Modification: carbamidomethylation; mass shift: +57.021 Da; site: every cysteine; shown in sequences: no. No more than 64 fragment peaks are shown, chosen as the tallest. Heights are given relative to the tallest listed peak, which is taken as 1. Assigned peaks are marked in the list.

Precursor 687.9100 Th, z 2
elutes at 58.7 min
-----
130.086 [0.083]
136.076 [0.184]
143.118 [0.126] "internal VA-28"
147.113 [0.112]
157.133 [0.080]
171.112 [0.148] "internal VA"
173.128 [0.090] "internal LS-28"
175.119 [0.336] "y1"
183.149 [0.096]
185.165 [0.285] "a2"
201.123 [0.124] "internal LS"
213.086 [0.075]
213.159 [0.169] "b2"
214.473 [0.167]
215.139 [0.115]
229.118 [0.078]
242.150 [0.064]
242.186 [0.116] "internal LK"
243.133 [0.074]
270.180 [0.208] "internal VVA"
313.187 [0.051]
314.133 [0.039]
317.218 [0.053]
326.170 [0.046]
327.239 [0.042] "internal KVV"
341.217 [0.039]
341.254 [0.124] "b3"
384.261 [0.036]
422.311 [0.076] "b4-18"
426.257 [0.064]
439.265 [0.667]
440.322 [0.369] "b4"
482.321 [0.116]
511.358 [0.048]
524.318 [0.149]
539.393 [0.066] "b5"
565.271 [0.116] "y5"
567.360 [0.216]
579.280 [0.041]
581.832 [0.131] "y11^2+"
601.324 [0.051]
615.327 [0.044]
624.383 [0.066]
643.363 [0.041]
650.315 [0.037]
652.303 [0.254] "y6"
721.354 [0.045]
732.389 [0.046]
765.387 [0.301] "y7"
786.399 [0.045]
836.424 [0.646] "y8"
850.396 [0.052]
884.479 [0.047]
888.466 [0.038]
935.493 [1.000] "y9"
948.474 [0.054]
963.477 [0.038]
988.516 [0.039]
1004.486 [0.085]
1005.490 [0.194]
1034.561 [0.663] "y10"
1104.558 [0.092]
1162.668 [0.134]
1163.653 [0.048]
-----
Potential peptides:
#1 VLKVVALSGGFER, probability 99%
Modified residues: none
Elemental formula: C63H107N17O17
Calculated mass: 1373.8031 Da
Precursor mass error: +1.7 ppm
Matched intensity: 58%
Backbone bonds with an ion: 8 of 12
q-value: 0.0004
Observed mass: 1373.805 Da
Residues whose order the peaks leave open: V1-L2, G9-E12

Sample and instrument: Proteolysis was carried out with trypsin. MS used: Q Exactive.